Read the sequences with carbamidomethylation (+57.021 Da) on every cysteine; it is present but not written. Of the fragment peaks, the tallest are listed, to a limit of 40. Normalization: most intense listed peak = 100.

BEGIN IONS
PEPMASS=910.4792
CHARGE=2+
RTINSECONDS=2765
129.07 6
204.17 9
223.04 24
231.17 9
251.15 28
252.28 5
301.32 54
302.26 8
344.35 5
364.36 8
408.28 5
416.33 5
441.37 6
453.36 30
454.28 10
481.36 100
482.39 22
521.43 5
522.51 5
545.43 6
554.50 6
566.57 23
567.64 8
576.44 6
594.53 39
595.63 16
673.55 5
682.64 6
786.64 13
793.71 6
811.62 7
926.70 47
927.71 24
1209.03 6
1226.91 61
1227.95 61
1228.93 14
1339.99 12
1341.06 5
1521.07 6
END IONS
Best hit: TELHIPDLDLKEDPGK
Probability correct: 0.99
Alternatives: none
Elemental formula: C80H130N20O28
Mass error: +4.1 ppm
Explained intensity: 58%
Cleavages seen: 9 of 15
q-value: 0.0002
Protein: Basigin (BSG, A0A0B8RT65)
Location: 167-182
Order not fixed by the main ion series: T1-E2, P6-D9, L10-K11, G15-K16
Fragment matches: 204.17 is y2 +GK, 301.32 is y3 +P, 416.33 is y4 +D, 545.43 is y5 +E, 786.64 is y7 +LK, 1226.91 is y11, 1339.99 is y12 +I, 231.17 is b2 +TE, 344.35 is b3 +L, 481.36 is b4 +H, 594.53 is b5 +I, 129.07 is y1-18, 576.44 is b5-18, 453.36 is a4, 566.57 is a5, 482.39 is b4 isotope, 595.63 is b5 isotope, 1341.06 is y12 isotope

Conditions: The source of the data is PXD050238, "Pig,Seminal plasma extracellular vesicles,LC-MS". The biological material was derived from Sus scrofa domesticus. Recorded for this sample: strain: Yorkshire; material: seminal plasma extracellular vesicles; extract: ultracentrifugation-isolated vesicles, urea lysis, FASP trypsin digest. For digestion, trypsin was used. Note that the data were acquired on Orbitrap Fusion with HCD fragmentation. Fragment tolerance: 0.5 m/z.